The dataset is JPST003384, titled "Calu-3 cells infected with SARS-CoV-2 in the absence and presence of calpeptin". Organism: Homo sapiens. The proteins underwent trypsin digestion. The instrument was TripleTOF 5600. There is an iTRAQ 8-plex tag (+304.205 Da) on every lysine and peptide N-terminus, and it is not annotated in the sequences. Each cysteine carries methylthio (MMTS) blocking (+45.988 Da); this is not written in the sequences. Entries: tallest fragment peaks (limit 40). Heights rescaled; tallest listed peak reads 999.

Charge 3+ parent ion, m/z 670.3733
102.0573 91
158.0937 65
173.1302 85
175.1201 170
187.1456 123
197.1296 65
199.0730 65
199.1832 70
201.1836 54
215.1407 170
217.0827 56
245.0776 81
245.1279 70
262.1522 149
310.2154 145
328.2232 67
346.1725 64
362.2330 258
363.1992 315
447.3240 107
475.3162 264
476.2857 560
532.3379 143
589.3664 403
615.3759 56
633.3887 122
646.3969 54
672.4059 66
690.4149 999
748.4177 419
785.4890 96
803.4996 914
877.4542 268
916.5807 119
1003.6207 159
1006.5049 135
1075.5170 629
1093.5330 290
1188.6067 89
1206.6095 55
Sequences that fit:
1) GLGTDEESILTLLTSR: high
Modified residues: only the fixed ones; Chemical formula: C79[13C]7H149N22[15N]O31; Calculated monoisotopic mass: 2008.0995 Da; Mass error: -0.7 ppm; Cleavages seen: 15 of 15; Organism: Homo sapiens; Residues the ladder does not order: none
Assigned peaks:
690.4149 → y6
803.4996 → y7
1075.5170 → b8-H2O
476.2857 → y4
748.4177 → b5
589.3664 → y5
363.1992 → y3
1093.5330 → b8
877.4542 → b6
475.3162 → b2
362.2330 → b1
215.1407 → int. LT
175.1201 → y1
1003.6207 → y9
262.1522 → y2
310.2154 → int. ILT-H2O
532.3379 → b3
1006.5049 → b7
187.1456 → int. LT-CO
633.3887 → b4
916.5807 → y8
447.3240 → a2
785.4890 → y7-H2O
1188.6067 → b9-H2O
245.0776 → int. DE
245.1279 → y2-NH3
328.2232 → int. ILT
672.4059 → y6-H2O
197.1296 → int. LT-H2O
158.0937 → y1-NH3
199.0730 → int. TD-H2O
346.1725 → y3-NH3
217.0827 → int. TD
615.3759 → b4-H2O
1206.6095 → b9